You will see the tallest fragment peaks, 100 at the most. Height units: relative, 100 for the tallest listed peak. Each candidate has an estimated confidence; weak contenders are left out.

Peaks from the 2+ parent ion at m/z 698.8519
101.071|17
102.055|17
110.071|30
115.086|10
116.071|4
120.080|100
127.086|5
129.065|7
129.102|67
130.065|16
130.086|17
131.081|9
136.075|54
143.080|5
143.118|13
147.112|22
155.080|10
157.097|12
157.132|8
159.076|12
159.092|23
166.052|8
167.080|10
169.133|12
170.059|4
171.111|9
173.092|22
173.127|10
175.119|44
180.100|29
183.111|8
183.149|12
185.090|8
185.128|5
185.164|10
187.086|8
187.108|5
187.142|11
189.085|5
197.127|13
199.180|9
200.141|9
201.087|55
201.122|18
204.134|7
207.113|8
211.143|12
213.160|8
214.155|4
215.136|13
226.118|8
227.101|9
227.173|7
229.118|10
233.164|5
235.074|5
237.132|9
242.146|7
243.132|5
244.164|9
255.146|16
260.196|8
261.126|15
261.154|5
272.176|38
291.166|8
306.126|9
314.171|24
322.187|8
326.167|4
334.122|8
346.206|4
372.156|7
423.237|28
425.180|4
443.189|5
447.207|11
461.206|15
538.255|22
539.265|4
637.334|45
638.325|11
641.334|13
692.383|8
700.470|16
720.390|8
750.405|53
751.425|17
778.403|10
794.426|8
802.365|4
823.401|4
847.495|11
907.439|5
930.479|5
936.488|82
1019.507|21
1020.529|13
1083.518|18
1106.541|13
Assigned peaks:
y1	175.119
y2	322.187
y3	423.237
y4	538.255
y5	637.334
y6	750.405
y7	936.488
y8	1083.518
b2	201.087
b3	314.171
b4	461.206
b4-H2O	443.189
a2	173.092
internal IM(ox)W	447.207
imm. E	102.055
imm. F	120.080
imm. W	159.092
Proposed peptide: AEIM(ox)WLVDTFR
Probability: 99%
Modified residues: oxidation on M4 | Elemental formula: C64H97N15O18S | Calculated mass: 1395.6857 Da | Matched intensity: 38% | Cleavages seen: 9 of 10 | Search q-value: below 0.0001 | Residues the ladder does not order: A1-E2

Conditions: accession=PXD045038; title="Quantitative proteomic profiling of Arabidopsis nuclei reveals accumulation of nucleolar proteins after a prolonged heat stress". Sampled organism(s): Arabidopsis thaliana. Recorded for this sample: strain: Col-0; material: seedling nuclei; time: 15-day-old seedlings; medium: MS medium with 1% sucrose; extract: nuclear protein extract. The sample was digested using trypsin. Data acquired on Q Exactive Plus.